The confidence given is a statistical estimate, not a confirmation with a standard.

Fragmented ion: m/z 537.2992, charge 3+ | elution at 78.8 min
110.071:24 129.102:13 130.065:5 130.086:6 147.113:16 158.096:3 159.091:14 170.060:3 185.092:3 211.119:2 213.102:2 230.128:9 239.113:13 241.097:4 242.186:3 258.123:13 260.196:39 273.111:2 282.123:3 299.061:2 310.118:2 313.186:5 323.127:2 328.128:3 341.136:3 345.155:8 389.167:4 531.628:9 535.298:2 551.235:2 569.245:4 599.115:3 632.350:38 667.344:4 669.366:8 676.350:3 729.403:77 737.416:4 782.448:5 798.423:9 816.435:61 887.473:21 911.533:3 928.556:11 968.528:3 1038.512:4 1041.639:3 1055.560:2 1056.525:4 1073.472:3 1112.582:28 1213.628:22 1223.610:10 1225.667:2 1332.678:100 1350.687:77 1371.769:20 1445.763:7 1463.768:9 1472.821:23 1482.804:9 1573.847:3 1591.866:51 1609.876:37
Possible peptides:
#1 HTGSWIGLRNLDLK [90%]
PTMs: none
Molecular formula: C72H116N22O20
Calculated mass: 1608.8736 Da
Matched intensity: 48%
Bond coverage: 6 of 13
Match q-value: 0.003
Protein's organism: Homo sapiens
Measured neutral mass: 1608.876 Da
Order not fixed by the main ion series: G3-W5, G7-D12
Interpreted peaks: Imm-H 110.07 | y1-H2O 129.10 | y1-NH3 130.09 | y1 147.11 | Imm-W 159.09 | a2 211.12 | b2 239.11 | y2-H2O 242.19 | y2 260.20 | b5-H2O 551.24 | b5 569.25 | y8-NH3 911.53 | y8 928.56 | y9 1041.64 | b12-H2O 1332.68 | b12 1350.69 | y12 1371.77 | b13-H2O 1445.76 | b13 1463.77 | y13 1472.82 | precursor 1609.88

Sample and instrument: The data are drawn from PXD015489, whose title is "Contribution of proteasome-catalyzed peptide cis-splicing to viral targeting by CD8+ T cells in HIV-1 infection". The sample is from Homo sapiens. Experimental condition: strain: CD4.221 HLA-C*03:03 transfectant; material: B cell line cells; treatment: HIV-1 NL4-3 infection; extract: HLA class I-bound peptides (W6/32 immunoprecipitation). Measurement was carried out with no protease digestion. The mass spectrometer used for acquisition was Orbitrap Fusion Lumos.